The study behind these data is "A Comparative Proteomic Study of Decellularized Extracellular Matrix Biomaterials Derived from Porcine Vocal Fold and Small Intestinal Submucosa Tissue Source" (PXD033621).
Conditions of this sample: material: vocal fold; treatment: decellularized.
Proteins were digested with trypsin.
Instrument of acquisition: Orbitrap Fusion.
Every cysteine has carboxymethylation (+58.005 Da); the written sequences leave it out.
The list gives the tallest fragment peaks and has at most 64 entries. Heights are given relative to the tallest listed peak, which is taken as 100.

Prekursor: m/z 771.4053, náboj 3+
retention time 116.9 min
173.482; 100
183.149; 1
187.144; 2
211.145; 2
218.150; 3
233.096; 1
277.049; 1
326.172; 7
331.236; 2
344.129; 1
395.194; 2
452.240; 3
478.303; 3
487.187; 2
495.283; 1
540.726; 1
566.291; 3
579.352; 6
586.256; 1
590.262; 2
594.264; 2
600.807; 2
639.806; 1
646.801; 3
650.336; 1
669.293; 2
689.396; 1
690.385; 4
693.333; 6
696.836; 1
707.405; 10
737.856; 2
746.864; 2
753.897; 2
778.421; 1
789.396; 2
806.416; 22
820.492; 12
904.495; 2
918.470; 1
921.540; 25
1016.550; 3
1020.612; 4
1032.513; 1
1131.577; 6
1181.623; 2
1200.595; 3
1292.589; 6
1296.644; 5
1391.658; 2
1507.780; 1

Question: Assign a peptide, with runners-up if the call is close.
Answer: VGADNHVLPLDCVTLQTFLAK (prob. 99%)

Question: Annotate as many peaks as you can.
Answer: y(2) at 218.150, y(3) at 331.236, y(4) at 478.303, y(5) at 579.352, y(6) at 707.405, y(7) at 820.492, y(8) at 921.540, y(9) at 1020.612, y(10) at 1181.623, y(11) at 1296.644, y(13)^2 at 753.897, b(6) at 594.264, b(7) at 693.333, b(8) at 806.416, b(9)^2 at 452.240, b(10) at 1016.550, b(11) at 1131.577, b(11)^2 at 566.291, b(12) at 1292.589, b(12)^2 at 646.801, b(13) at 1391.658, b(14)^2 at 746.864, y(6)-18 at 689.396, y(6)-17 at 690.385, b(8)-17 at 789.396, b(8)-17^2 at 395.194, b(14)-18^2 at 737.856, a(8) at 778.421, internal-LP-28 at 183.149, internal-LP at 211.145, internal-DC at 277.049, internal-PLD at 326.172, internal-PLDC at 487.187, internal-PLDCV at 586.256

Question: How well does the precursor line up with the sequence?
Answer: Calculation gives m/z 771.4033, hence an error of +2.5 ppm.

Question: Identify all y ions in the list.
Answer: y2, y3, y4, y5, y6, y7, y8, y9, y10, y11 and y13.